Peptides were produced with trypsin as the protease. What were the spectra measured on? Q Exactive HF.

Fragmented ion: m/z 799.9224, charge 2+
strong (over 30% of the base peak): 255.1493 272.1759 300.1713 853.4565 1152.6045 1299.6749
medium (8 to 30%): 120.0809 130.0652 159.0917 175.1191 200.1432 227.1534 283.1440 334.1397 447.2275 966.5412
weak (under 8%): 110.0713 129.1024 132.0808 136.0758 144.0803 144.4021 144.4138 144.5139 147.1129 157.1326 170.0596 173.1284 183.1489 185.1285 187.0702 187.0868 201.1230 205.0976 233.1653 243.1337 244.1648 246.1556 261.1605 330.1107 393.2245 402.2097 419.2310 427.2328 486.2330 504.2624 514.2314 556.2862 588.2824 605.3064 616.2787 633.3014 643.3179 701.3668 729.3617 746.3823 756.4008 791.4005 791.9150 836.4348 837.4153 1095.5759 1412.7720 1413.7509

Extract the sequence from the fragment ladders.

Charge 2+ and m/z 799.9224 put the neutral mass of the precursor at 1597.830 Da.

y ladder, starting at 19.018 for water plus a proton, read from the C-terminus:
y1 175.1191: +156.1013 = R
y2 246.1556: +71.0365 = A
y3 393.2245: +147.0689 = F
y4 556.2862: +163.0617 = Y
y5 643.3179: +87.0317 = S
y6 756.4008: +113.0829 = L/I
y7 853.4565: +97.0557 = P
y8 966.5412: +113.0847 = L/I
y9 1095.5759: +129.0347 = E
y10 1152.6045: +57.0286 = G
y11 1299.6749: +147.0704 = F
y12 1412.7720: +113.0971 = L/I
The gap from the last y ion to the whole peptide (MH+) is 186.07, which corresponds to W

b fragments, read from the N-terminus, starting with one proton (1.007):
b2 300.1713: +299.1640 = a gap (could be L/I + W, in either order)
b4 504.2624: +204.0911 = a gap (could be F + G, in either order)
b5 633.3014: +129.0390 = E
b6 746.3823: +113.0809 = L/I

So the match is WLFGELPLSYFAR, and its mass works out to 1597.829 Da. The masses do not tell L from I, so that choice is not read from the ladders.

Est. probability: 99%
Interpreted peaks: 120.0809 is imm(F) | 136.0758 is imm(Y) | 159.0917 is imm(W) | 173.1284 is int LS-CO | 175.1191 is y1 | 187.0702 is int GE | 201.1230 is int LS | 205.0976 is int FG | 233.1653 is int LF-CO | 243.1337 is int EL | 246.1556 is y2 | 261.1605 is int LF | 272.1759 is a2 | 300.1713 is b2 | 334.1397 is int FGE | 393.2245 is y3 | 427.2328 is y7++ | 504.2624 is b4 | 556.2862 is y4 | 605.3064 is a5 | 633.3014 is b5 | 643.3179 is y5 | 746.3823 is b6 | 756.4008 is y6 | 791.4005 is precursor-NH3++ | 836.4348 is y7-NH3 | 853.4565 is y7 | 966.5412 is y8 | 1095.5759 is y9 | 1152.6045 is y10 | 1299.6749 is y11 | 1412.7720 is y12